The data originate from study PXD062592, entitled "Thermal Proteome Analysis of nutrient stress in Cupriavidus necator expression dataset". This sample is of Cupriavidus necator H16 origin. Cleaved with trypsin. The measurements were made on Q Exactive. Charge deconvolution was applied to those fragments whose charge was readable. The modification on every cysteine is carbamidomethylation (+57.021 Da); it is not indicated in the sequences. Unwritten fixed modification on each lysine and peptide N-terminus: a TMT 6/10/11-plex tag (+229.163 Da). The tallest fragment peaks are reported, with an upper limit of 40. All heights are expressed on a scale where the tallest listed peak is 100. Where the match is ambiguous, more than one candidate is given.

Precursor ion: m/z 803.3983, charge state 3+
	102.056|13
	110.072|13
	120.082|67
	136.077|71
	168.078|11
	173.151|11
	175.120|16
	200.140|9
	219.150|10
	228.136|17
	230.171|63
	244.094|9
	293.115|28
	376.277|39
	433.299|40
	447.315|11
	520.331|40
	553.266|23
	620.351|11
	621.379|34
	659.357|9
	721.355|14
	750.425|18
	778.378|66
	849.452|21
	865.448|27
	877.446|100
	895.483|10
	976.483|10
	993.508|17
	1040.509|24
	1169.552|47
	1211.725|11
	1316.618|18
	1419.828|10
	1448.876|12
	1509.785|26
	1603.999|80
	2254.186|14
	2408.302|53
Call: YCPAGVYEFVQDETSGK, 0.99
Modifications: only the fixed ones; Formula: C102[13C]8H164N22[15N]2O34S; Error: -1.7 ppm; Cleavages seen: 14 of 16; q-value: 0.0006; Protein match: Electron transfer flavoprotein-ubiquinone oxidoreductase (fixC, Q0KC07); Residues: 505-521; Taxon: Cupriavidus necator; Precursor neutral mass: 2407.173 Da; Order taken from the database: Y1-C2, P3-A4
Marked peaks: 877.446 [b6], 136.077 [imm. Y], 120.082 [imm. F], 778.378 [b5], 230.171 [tag ion], 1169.552 [b8], 520.331 [y3], 433.299 [y2], 376.277 [y1], 621.379 [y4], 293.115 [int(YE)], 865.448 [y6], 1040.509 [b7], 553.266 [b2], 849.452 [a6], 750.425 [y5], 1316.618 [b9], 993.508 [y7], 228.136 [int(VQ)], 721.355 [b4], 102.056 [imm. E], 976.483 [y7-NH3], 244.094 [int(QD)], 200.140 [int(VQ-CO)]